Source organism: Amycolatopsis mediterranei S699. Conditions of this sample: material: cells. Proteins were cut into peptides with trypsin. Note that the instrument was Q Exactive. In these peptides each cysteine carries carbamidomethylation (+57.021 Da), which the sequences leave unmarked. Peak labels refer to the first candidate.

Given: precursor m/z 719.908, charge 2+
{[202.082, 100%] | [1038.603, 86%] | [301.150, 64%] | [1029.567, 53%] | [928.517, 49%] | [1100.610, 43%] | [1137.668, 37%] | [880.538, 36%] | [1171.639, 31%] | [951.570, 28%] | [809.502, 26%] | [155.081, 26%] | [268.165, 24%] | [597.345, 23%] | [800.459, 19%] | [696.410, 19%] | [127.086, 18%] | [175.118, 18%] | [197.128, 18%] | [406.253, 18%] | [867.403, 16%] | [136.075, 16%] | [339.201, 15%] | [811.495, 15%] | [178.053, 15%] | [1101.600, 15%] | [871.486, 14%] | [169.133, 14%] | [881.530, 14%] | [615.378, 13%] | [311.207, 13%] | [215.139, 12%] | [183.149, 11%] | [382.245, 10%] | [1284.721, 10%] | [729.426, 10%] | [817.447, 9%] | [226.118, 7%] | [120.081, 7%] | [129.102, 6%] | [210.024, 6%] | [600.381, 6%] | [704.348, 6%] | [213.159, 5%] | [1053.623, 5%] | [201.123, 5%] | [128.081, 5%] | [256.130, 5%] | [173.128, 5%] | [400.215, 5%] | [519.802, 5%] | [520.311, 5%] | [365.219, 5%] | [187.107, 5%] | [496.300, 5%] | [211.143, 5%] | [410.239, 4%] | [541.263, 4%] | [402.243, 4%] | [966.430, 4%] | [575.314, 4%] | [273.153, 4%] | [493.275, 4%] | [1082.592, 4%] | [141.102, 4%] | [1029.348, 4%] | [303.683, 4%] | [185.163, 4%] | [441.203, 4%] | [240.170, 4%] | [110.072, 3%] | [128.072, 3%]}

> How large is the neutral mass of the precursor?
In daltons, 1437.801, from (m/z − 1.00728) × 2.

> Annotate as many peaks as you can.
a(2): 127.086
b(2): 155.081
y(1): 175.118
a(3): 240.170
b(3): 268.165
a(4): 311.207
b(4): 339.201
a(5): 382.245
y(3): 402.243
b(5): 410.239
b(6)-H2O: 493.275
y(5): 600.381
y(6): 729.426
y(7): 800.459
y(9): 928.517
y(10): 1029.567
y(11)-H2O: 1082.592
y(11): 1100.610
y(12): 1171.639
y(13): 1284.721

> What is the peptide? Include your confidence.
GPLAATGAAEVVLNR, very high
Probable co-eluting peptide: SNVVSAALVTHALR, charge 2, m/z 719.41; its peaks: b(2) 202.082, b(3) 301.150, b(4) 400.215, y(4) 496.300, y(5) 597.345, y(6) 696.410, y(8) 880.538, y(9) 951.570, y(10) 1038.603, y(11) 1137.668